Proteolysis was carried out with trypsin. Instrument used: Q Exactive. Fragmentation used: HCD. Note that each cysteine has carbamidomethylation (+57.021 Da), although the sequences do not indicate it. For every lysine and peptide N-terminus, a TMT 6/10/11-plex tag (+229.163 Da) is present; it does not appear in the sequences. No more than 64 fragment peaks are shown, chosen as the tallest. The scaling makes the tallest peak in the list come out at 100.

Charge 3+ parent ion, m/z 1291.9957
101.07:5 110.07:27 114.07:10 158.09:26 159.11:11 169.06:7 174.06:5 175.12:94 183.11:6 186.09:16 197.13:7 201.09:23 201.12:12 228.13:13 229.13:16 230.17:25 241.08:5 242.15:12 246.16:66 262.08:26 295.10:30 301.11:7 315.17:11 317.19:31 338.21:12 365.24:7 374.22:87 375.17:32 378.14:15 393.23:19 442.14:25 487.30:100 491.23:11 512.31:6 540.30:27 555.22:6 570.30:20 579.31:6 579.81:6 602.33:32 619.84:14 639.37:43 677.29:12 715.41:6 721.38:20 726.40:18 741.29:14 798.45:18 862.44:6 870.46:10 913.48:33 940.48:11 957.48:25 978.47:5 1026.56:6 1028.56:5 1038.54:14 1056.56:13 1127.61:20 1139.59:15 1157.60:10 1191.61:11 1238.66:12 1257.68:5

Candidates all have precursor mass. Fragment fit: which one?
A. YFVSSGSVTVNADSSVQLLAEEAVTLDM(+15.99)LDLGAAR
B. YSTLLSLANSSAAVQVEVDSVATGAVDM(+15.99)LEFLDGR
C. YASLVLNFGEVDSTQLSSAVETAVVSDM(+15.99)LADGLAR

Answer: A
b and y ions matched to peaks: 17 for A, 2 for B and 6 for C.

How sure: 99%
Labelled peaks: 175.12 y1 | 246.16 y2 | 317.19 y3 | 374.22 y4 | 487.30 y5 | 602.33 y6 | 715.41 y7 | 862.44 y8 | 1191.61 y11 | 393.23 b1 | 540.30 b2 | 639.37 b3 | 726.40 b4 | 870.46 b6 | 957.48 b7 | 1056.56 b8 | 1157.60 b9 | 158.09 y1-NH3 | 229.13 y2-NH3 | 798.45 y8-CH4SO | 913.48 y9-CH4SO | 1026.56 y10-CH4SO | 1127.61 y11-CH4SO | 1038.54 b8-H2O | 1139.59 b9-H2O | 1238.66 b10-H2O | 365.24 a1 | 512.31 a2 | 1028.56 a8 | 183.11 int. VT-H2O | 186.09 int. NA | 201.09 int. AE | 201.12 int. VT | 228.13 int. VQ | 242.15 int. QL | 301.11 int. NAD | 315.17 int. TVN | 101.07 Imm-Q | 230.17 cleaved tag